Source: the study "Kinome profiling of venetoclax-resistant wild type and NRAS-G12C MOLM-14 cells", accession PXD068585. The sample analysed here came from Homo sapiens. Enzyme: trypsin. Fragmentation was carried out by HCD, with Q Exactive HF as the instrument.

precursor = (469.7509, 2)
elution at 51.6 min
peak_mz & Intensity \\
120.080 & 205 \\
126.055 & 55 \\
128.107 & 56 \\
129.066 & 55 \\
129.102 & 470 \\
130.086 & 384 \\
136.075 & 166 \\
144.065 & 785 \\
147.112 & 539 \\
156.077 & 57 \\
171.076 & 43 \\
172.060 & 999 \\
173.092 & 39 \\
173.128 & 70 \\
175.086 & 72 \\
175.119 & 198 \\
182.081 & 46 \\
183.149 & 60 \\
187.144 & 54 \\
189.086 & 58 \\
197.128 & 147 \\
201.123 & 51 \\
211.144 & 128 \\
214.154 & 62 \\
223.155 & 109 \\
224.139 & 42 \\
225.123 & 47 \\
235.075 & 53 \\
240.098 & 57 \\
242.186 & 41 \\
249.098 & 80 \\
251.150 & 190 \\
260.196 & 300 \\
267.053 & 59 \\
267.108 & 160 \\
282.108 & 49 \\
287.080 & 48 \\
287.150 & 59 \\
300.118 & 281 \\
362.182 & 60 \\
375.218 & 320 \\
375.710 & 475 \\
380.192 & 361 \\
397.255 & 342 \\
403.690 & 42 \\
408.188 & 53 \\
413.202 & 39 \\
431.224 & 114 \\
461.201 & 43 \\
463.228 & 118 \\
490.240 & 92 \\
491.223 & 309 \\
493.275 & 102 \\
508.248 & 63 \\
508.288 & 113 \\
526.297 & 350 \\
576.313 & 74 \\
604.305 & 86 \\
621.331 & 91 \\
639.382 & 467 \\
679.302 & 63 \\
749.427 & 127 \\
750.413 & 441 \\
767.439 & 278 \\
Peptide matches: {"(+42.01)-EQLEHIK": "fairly high, 90%"}
Mods: acetylation on the N-terminus; Matched intensity: 73%; Bonds covered: 6 of 6; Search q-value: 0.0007; Species: Homo sapiens; Order not shown by the fragments: none
Marked peaks:
| m/z | ion |
|---|---|
| 129.102 | y1-H2O |
| 130.086 | y1-NH3 |
| 144.065 | a1 |
| 147.112 | y1 |
| 172.060 | b1 |
| 223.155 | HI-CO internal |
| 242.186 | y2-H2O |
| 249.098 | EH-H2O internal |
| 251.150 | HI internal |
| 260.196 | y2 |
| 267.108 | EH internal |
| 282.108 | b2-H2O |
| 300.118 | b2 |
| 362.182 | LEH-H2O internal |
| 375.218 | y6-H2O^2 |
| 375.710 | y6-NH3^2 |
| 380.192 | LEH internal |
| 397.255 | y3 |
| 413.202 | b3 |
| 493.275 | LEHI internal |
| 508.248 | QLEH internal |
| 508.288 | y4-H2O |
| 526.297 | y4 |
| 639.382 | y5 |
| 679.302 | b5 |
| 749.427 | y6-H2O |
| 750.413 | y6-NH3 |
| 767.439 | y6 |